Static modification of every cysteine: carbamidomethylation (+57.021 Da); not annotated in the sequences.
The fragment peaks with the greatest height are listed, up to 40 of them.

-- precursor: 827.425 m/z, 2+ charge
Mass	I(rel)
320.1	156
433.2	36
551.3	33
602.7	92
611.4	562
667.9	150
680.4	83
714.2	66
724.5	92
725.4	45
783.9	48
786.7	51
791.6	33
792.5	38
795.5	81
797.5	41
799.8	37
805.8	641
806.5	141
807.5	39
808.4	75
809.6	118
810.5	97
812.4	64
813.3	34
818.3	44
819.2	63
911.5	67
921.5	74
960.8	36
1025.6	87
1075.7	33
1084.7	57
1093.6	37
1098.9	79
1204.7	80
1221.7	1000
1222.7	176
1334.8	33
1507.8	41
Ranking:
1. [+43.0058]-YLIPVNGEYRMQK, probability 0.85
PTMs: carbamylation on the N-terminus
Share of listed intensity explained: 53%
Cleavages seen: 5 of 12
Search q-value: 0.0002
Species: Bacillus subtilis
Neutral mass: 1652.835 Da
Residues the ladder does not order: P4-V5, N6-Q12
Fragment ions:
m/z 320.1: b2
m/z 433.2: b3
m/z 602.7: y10-18^2
m/z 611.4: y10^2 or b5-18
m/z 667.9: y11^2
m/z 724.5: y12^2
m/z 1025.6: y8
m/z 1075.7: b9-17
m/z 1204.7: y10-17
m/z 1221.7: y10
m/z 1222.7: y10 iso1
m/z 1334.8: y11
m/z 1507.8: b12

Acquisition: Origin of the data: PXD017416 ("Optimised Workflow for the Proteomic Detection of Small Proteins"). organism=Bacillus subtilis subsp. subtilis str. 168. The digestion used trypsin. Fragmentation | CID. Expect fragment mass errors of up to 0.5 m/z.